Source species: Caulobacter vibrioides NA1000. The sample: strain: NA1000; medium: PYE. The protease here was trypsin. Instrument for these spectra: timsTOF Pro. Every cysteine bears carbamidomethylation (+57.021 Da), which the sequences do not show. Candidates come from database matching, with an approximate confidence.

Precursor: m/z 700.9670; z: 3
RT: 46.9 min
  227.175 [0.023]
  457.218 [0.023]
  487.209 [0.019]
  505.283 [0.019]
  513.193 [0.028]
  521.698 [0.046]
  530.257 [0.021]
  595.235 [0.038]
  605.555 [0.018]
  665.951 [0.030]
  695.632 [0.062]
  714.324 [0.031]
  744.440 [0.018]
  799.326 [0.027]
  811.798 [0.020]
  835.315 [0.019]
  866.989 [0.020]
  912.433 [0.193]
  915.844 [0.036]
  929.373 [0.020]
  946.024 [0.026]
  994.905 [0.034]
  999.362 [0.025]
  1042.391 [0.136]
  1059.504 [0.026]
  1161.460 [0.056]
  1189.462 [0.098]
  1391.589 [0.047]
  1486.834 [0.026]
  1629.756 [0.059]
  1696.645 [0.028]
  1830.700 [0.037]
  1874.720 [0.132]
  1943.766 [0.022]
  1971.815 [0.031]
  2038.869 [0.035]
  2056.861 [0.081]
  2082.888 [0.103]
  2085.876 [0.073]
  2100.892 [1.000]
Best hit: ILFMNTGPDFPTSSYETK and an iron(III) ion in place of three protons (+52.911 Da), position not fixed by the fragments (uncertain, 40%)
Fragment annotation: precursor (2100.892), y8 (912.433), b9 (1042.391), y16 (1874.720), b10 (1189.462), a10 (1161.460), y6 (714.324), y9 (1059.504), b2 (227.175), y9 2+ (530.257), b4 (505.283)